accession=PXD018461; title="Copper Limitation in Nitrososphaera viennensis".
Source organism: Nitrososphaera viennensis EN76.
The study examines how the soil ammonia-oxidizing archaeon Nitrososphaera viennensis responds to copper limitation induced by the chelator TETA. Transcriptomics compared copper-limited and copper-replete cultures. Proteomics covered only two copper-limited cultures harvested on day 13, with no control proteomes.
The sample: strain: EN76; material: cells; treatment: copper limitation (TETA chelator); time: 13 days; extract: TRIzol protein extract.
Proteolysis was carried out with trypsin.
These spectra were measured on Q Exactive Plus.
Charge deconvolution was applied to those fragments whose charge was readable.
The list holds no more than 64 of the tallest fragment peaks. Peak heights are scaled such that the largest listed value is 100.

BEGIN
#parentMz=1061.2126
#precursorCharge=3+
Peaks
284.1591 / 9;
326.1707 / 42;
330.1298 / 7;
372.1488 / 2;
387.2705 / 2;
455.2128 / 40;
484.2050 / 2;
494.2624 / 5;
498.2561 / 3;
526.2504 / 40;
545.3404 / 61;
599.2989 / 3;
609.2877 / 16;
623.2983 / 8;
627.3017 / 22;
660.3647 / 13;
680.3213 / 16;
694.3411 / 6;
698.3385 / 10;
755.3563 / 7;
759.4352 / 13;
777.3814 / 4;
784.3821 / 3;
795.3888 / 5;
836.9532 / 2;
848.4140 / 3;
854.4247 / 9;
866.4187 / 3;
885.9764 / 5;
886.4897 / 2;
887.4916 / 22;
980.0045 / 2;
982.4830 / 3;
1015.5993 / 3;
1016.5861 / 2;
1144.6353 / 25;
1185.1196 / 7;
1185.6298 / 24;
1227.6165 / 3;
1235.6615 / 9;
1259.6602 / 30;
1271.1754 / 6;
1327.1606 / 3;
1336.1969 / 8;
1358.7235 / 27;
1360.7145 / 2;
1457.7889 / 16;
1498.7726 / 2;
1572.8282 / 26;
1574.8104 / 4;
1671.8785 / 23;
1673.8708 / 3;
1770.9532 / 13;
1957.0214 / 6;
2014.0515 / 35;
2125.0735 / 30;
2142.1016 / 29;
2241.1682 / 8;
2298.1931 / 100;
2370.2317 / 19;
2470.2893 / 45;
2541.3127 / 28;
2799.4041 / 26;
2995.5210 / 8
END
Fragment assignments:
y3 387.2705
y5 545.3404
y6 660.3647
y7 759.4352
y8 887.4916
y9 1015.5993
y10 1144.6353
y11 1259.6602
y12 1358.7235
y13 1457.7889
y14 1572.8282
y15 1671.8785
y16 1770.9532
y16(2+) 885.9764
y18 1957.0214
y19 2014.0515
y20 2142.1016
y21 2241.1682
y22 2298.1931
y23(2+) 1185.1196
y24 2470.2893
y25 2541.3127
y25(2+) 1271.1754
y27 2799.4041
y29 2995.5210
b3 284.1591
y20-17 2125.0735
y26-17(2+) 1327.1606
b5-18 494.2624
b6-18 623.2983
b7-18 694.3411
b8-18 795.3888
b9-18 866.4187
int. PVE 326.1707
int. EEA 330.1298
int. QGGE 372.1488
int. PVEE 455.2128
int. PVEEA 526.2504
int. PVEEAT 627.3017
Matches: {"SVPVEEATAGVQGGEVVDVVDEKQVDGTVIR": "near certain, 99%"}
Calculated monoisotopic mass: 3180.6150 Da; Share of listed intensity explained: 83%; Cleavages seen: 24 of 30; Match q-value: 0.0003; Protein's organism: Nitrososphaera viennensis; Precursor neutral mass: 3180.616 Da; Order not shown by the fragments: S1-V2, G14-E15, G27-T28, V29-R31